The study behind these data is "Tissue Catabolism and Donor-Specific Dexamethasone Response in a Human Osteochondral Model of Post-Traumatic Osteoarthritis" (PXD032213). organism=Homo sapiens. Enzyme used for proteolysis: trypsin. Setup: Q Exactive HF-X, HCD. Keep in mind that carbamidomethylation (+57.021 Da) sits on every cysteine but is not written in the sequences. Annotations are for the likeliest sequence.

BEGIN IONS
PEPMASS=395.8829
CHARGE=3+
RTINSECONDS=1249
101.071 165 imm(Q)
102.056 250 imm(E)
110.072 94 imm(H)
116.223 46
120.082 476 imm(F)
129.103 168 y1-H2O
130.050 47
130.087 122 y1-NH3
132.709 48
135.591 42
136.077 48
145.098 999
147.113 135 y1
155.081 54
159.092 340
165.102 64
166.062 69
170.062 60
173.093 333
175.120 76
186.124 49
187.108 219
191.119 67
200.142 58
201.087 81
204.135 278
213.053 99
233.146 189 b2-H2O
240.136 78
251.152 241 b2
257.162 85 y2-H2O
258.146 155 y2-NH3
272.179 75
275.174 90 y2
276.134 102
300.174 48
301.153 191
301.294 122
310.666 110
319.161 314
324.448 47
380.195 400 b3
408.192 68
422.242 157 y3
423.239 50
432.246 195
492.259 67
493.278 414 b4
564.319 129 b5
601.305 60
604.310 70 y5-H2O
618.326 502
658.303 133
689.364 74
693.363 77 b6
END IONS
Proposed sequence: IHELAEAFQK
Conf.: 99%
Next best: nothing close
Formula: C54H84N14O16
Precursor error: +6.7 ppm
Explained intensity: 39%
Bond coverage: 8 of 9
Species: Homo sapiens
Peptide ends: one end was not made by the enzyme